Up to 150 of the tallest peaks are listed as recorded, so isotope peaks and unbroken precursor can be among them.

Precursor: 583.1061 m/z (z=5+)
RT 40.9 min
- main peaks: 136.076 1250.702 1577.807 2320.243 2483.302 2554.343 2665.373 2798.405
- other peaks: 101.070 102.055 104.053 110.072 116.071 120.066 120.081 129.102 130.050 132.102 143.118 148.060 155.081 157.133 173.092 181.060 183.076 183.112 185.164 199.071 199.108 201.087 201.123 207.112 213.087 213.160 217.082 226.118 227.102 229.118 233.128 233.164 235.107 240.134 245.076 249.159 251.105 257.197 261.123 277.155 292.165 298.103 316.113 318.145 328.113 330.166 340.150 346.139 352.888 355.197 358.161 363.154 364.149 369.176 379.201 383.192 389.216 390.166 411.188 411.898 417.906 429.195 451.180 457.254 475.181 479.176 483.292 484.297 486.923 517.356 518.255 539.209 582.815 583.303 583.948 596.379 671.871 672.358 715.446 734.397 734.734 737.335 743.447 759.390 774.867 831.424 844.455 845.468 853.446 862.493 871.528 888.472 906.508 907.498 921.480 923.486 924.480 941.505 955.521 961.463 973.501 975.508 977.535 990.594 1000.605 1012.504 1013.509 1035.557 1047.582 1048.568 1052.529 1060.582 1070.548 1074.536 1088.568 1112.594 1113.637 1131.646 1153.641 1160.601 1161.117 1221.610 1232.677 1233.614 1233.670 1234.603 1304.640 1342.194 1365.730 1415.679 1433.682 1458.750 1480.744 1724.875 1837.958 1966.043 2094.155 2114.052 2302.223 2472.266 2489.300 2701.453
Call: LDEAYPEKKLFPDDPYKKARQKMT, 99%
Modifications: none
Calculated monoisotopic mass: 2910.4950 Da
Error: -0.3 ppm
Backbone bonds with an ion: 20 of 23
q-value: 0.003
Protein: Glutathione S-transferase omega-1 (Gsto1, O09131)
Protein positions: 93-116
Organism: Mus musculus
Residues the ladder does not order: P6-E7, A19-Q21
Peak annotations: 101.070 imm Q, 102.055 y1-H2O, 104.053 imm M, 120.066 y1, 120.081 imm F, 136.076 imm Y, 173.092 int EA-CO, 183.076 int EA-H2O, 199.108 int PE-CO, 201.087 int EA, 201.123 a2, 207.112 int AY-CO, 213.087 int PD, 217.082 int DE-CO, 227.102 int PE, 229.118 b2, 233.128 int YP-CO, 235.107 int AY, 245.076 int DE, 251.105 y2, 257.197 int KK, 261.123 int YP, 292.165 int YK, 298.103 int DEA-H2O, 316.113 int DEA, 328.113 int PDD, 330.166 a3, 340.150 b3-H2O, 346.139 int EAY-H2O, 355.197 int PEK, 358.161 b3, 364.149 int EAY, 379.201 y3, 389.216 int PYK, 390.166 int YPE, 411.188 b4-H2O, 429.195 b4, 475.181 int FPDD, 479.176 int DEAY, 483.292 int PEKK, 484.297 int KARQ, 596.379 int PEKKL, 734.397 y6, 743.447 int PEKKLF, 862.493 y7, 961.463 b16++, 990.594 y8, 1047.582 y17++, 1074.536 b9, 1153.641 y9, 1233.670 y10-NH3, 1250.702 y10, 1342.194 y22++, 1365.730 y11, 1480.744 y12, 1577.807 y13, 1724.875 y14, 1837.958 y15, 1966.043 y16, 2094.155 y17, 2302.223 y19-H2O, 2320.243 y19, 2483.302 y20, 2554.343 y21, 2665.373 y22-H2O, 2798.405 y23

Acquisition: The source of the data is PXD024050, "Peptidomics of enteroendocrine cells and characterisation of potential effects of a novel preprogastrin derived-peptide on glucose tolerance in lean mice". The sample is from Mus musculus. Data were acquired on peptides that had not been treated with a protease. MS instrument: Q Exactive.